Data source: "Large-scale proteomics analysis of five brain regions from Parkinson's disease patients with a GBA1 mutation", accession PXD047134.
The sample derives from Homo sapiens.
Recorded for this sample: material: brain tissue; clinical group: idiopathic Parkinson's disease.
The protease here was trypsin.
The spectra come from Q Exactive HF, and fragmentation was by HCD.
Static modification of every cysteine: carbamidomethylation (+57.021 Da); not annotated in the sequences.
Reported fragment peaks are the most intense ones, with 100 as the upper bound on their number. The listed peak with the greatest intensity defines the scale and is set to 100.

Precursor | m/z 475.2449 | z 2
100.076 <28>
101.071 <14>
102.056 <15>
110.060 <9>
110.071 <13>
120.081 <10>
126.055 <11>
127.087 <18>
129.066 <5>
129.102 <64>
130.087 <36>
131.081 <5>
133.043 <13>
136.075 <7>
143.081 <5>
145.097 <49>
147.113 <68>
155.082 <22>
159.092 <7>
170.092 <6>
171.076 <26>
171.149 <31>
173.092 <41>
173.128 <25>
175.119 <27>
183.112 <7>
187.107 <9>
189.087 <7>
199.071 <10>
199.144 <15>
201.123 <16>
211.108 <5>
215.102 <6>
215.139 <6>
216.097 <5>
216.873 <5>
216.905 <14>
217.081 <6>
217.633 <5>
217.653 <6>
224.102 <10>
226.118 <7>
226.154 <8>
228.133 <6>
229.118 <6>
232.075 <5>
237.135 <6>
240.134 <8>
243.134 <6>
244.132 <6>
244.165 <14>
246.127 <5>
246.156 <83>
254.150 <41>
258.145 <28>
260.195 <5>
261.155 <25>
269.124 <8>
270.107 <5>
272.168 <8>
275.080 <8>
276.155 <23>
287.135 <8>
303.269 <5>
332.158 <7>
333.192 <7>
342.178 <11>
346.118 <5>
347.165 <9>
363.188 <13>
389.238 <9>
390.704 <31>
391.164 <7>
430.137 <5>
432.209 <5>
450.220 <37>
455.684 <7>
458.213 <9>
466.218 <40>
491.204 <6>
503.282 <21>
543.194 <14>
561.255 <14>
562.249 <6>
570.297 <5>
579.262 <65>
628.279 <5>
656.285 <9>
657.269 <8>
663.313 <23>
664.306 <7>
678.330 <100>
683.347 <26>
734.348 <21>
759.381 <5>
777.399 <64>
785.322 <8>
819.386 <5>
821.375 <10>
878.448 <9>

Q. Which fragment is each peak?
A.
102.056 → immonium E
129.102 → y1-H2O
130.087 → y1-NH3
145.097 → a2
147.113 → y1
155.082 → b2-H2O
173.092 → b2
244.165 → a3
254.150 → b3-H2O
258.145 → y2-H2O
276.155 → y2
363.188 → y3
432.209 → y4-H2O
450.220 → y4
561.255 → y5-H2O
579.262 → y5
678.330 → y6
777.399 → y7
878.448 → y8

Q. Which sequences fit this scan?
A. ATVVESSEK
Assignment confidence: 99%

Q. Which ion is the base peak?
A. m/z 678.330 is labelled y6, which refers to the last 6 residues (VESSEK), charge 1+.

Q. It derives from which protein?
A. 14-3-3 protein gamma (YWHAG, P61981), residues 144 to 152.

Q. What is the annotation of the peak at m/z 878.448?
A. The identity of the m/z 878.448 peak is y8: the last 8 residues (TVVESSEK), charge 1+.